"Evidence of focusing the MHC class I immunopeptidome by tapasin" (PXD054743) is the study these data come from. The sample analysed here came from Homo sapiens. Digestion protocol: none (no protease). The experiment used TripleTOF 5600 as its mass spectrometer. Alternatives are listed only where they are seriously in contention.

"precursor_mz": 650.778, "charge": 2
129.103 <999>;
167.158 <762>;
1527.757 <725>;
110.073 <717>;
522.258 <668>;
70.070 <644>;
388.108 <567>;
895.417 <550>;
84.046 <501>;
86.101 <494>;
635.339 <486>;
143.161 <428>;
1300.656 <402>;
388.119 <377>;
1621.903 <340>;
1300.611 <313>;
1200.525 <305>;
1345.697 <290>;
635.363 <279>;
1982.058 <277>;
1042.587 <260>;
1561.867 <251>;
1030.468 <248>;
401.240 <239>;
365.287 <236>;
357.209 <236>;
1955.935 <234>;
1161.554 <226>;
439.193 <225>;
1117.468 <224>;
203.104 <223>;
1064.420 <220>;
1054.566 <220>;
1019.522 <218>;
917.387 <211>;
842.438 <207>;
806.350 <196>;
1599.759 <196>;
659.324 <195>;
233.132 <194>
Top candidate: EEM[Oxidation]MELREAF
P(correct): 0.85
Other possibilities: EEMM[Oxidation]ELREAF (0.05)
Same sequence; the site is what is uncertain.
PTMs: oxidation on M3
Chemical formula: C54H85N13O20S2
Intensity explained: 17%
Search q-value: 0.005
From protein: Plastin-2 (LCP1, P13796)
Annotated peaks for the first candidate: 522.258 y4 | 895.417 y7 | 388.119 b3-H2O | 635.363 y5 | 1117.468 b9-H2O | 1064.420 b8 | 917.387 b7-H2O